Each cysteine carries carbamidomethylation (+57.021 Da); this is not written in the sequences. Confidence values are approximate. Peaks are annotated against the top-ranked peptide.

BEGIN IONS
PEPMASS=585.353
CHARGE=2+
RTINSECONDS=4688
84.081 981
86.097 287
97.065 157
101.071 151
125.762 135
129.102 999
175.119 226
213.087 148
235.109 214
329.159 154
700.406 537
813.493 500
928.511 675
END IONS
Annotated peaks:
175.119,y1 +R
700.406,y8
813.493,y9 +L
928.511,y10 +D
84.081,imm. K-17
86.097,imm. L/I
Proposed peptides:
1) KLDLGGVAAAVR (0.90)
Chemical formula: C51H92N16O15; Calculated monoisotopic mass: 1168.6928 Da; Intensity explained: 62%; Cleavages seen: 4 of 11; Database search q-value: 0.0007; From protein: Uncharacterized protein (CHLRE_11g467773v5, A8JC06); Neutral mass: 1168.691 Da

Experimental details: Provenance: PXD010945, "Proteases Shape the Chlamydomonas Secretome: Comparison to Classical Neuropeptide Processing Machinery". Species sampled: Chlamydomonas reinhardtii. The sample: material: soluble secretome of mating gametes; extract: SDS-PAGE gel slice, tryptic digest. For digestion, trypsin was used. Spectrometer: Orbitrap Fusion.